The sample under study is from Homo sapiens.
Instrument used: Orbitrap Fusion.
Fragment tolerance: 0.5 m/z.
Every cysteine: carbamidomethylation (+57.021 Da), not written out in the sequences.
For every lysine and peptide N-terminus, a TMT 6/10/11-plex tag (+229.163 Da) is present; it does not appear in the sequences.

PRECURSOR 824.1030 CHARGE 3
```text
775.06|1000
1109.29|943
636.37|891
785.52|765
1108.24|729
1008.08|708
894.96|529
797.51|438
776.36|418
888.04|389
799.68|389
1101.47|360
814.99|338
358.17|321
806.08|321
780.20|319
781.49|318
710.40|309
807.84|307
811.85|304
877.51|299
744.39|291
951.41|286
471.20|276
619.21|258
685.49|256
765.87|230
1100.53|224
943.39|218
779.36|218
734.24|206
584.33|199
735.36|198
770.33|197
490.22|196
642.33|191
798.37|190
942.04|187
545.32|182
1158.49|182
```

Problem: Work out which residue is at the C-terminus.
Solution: That is lysine (K).

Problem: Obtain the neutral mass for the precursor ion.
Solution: Subtract 1.00728 from the m/z and multiply the result by 3: 2469.287 Da.

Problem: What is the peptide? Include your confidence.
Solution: QLLTLSSELS(+79.97)QARDENK
P(correct): 90%
Competing matches: QLLTLSS(+79.97)ELSQARDENK - 10%

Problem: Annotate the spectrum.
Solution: 490.22 = y2; 619.21 = y3; 734.24 = y4; 545.32 = y7^2; 471.20 = b2; 584.33 = b3; 1101.47 = b8; 943.39 = y6-H2O; 1158.49 = y8-H3PO4; 636.37 = y9-H3PO4^2; 744.39 = y11-H3PO4^2; 894.96 = y14-H3PO4^2; 951.41 = y15-H3PO4^2; 1008.08 = y16-H3PO4^2; 642.33 = b10-H3PO4^2; 877.51 = b14-H3PO4^2; 942.04 = b15-H3PO4^2; 770.33 = a5; 358.17 = b1 or y1-H2O; 685.49 = y9^2 or b4